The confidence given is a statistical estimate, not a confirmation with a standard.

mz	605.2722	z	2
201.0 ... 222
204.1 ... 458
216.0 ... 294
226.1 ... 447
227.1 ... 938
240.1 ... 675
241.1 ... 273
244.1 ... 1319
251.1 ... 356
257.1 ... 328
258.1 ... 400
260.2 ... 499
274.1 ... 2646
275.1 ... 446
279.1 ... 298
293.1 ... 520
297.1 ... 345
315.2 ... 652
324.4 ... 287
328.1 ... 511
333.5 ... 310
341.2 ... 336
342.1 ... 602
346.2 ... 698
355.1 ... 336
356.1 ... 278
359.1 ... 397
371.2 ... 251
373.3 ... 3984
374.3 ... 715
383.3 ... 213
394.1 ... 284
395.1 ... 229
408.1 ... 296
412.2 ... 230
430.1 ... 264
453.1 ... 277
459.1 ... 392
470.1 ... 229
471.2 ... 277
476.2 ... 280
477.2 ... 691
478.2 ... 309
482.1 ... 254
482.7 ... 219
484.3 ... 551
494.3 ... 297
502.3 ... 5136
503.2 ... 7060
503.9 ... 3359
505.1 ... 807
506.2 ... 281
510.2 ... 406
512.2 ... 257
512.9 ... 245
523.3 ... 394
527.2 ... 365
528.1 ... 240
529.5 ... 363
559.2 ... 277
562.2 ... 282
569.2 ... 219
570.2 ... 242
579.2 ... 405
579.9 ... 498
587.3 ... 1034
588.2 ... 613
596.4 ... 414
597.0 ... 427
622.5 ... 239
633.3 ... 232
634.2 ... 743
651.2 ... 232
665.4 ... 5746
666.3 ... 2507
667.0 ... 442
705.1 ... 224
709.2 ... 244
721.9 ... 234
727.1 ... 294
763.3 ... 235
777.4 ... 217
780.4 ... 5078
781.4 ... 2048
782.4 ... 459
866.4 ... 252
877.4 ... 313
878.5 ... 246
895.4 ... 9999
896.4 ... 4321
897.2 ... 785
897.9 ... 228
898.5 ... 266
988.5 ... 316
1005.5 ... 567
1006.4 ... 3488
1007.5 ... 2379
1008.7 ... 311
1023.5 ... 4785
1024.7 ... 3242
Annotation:
* 274.1 = y2
* 373.3 = y3
* 502.3 = y4
* 665.4 = y5
* 780.4 = y6
* 895.4 = y7
* 1023.5 = y8
* 315.2 = b3
* 430.1 = b4
* 484.3 = y4-H2O
* 877.4 = y7-H2O
* 1005.5 = y8-H2O
* 1006.4 = y8-NH3
* 297.1 = b3-H2O
* 412.2 = b4-H2O
* 527.2 = b5-H2O
* 374.3 = y3 isotope
* 666.3 = y5 isotope
* 781.4 = y6 isotope
* 896.4 = y7 isotope
* 1007.5 = y8-NH3 isotope
* 1024.7 = y8 isotope
Top hit: GEQDDYEVVR (almost certain)
Modified residues: none
Chemical formula: C50H76N14O21
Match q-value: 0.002
Measured neutral mass: 1208.530 Da

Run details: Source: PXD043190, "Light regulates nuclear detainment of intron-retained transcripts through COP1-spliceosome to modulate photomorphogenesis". The biological material was derived from Arabidopsis thaliana. The digest was prepared with trypsin. MS/MS on Orbitrap Fusion, fragmentation by HCD. Low-resolution MS/MS; allow 0.5 m/z on fragment masses.